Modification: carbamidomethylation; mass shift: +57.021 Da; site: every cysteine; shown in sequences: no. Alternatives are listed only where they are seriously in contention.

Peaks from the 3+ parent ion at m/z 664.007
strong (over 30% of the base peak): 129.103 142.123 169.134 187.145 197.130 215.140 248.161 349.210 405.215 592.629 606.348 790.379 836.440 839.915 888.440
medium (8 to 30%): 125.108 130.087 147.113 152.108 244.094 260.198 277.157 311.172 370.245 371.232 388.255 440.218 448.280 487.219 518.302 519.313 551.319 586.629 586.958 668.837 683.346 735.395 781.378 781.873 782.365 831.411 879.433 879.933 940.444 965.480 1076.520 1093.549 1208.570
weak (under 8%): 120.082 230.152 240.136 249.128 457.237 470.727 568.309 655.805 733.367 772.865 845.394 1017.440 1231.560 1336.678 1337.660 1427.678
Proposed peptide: LTPVNEKDQETESAVTTK, probability 99%
Modified residues: none | Calculated mass: 1988.9902 Da | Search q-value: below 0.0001 | Precursor neutral mass: 1988.999 Da | Stretches of unproven order: L1-T2
Matched peaks:
790.379 y(14)++
187.145 a(2)
888.440 y(16)++
349.210 y(3)
592.629 y(16)+++
606.348 y(6)
836.440 y(8)
129.103 y(1)-H2O
839.915 y(15)++
215.140 b(2)
197.130 b(2)-H2O
248.161 y(2)
735.395 y(7)
1208.570 y(11)
147.113 y(1)
781.873 y(14)-NH3++
965.480 y(9)
668.837 y(12)++
448.280 y(4)
311.172 int(PVN)
440.218 int(PVNE)
244.094 int(NE)
879.933 y(16)-NH3++
130.087 y(1)-NH3
519.313 y(5)
1093.549 y(10)
1076.520 y(10)-NH3
781.378 y(14)-H2O++
487.219 int(NEKD)
879.433 y(16)-H2O++
831.411 y(15)-NH3++
733.367 y(13)++
568.309 int(PVNEK)
1336.678 y(12)
230.152 y(2)-H2O

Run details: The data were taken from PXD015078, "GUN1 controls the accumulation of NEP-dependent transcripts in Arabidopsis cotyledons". Taxon: Arabidopsis thaliana. The sample: strain: Col-0; genotype: wild type; material: seedlings (cotyledons); treatment: none (no lincomycin); time: 6 days after sowing; extract: soluble protein fraction. The protein sample was treated with trypsin for digestion. Source instrument: Q Exactive.